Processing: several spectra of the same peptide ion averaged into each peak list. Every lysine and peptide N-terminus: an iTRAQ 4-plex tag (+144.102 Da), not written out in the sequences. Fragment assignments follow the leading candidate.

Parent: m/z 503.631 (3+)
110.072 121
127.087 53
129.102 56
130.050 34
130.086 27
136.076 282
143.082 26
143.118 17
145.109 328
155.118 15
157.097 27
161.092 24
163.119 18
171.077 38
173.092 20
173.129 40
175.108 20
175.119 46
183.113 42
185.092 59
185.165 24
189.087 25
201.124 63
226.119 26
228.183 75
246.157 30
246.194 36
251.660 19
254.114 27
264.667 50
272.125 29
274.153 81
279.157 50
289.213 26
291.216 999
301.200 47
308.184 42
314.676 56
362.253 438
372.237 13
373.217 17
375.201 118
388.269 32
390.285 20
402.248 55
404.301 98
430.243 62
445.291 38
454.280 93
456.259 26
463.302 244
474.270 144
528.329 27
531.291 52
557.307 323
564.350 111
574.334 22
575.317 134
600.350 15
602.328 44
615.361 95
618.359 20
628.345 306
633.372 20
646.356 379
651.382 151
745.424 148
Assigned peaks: 145.109 -> whole tag, 161.092 -> ST-CO internal, 171.077 -> ST-H2O internal, 173.092 -> TA internal, 173.129 -> TV-CO internal, 183.113 -> TV-H2O internal, 189.087 -> ST internal, 201.124 -> TV internal, 246.157 -> a1, 274.153 -> b1, 291.216 -> y1, 362.253 -> y2, 375.201 -> b2, 445.291 -> y3-H2O, 456.259 -> b3-H2O, 463.302 -> y3, 474.270 -> b3, 557.307 -> b4-H2O, 564.350 -> y4, 575.317 -> b4, 618.359 -> a5, 628.345 -> b5-H2O, 633.372 -> y5-H2O, 646.356 -> b5, 651.382 -> y5, 745.424 -> b6
Top candidate: ETVTAVLSTTAK (99%)
Monoisotopic mass: 1507.8701 Da
Backbone bonds with an ion: 11 of 11
Residues the ladder does not order: none

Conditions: Species sampled: Plasmodium falciparum. Fragmentation by HCD.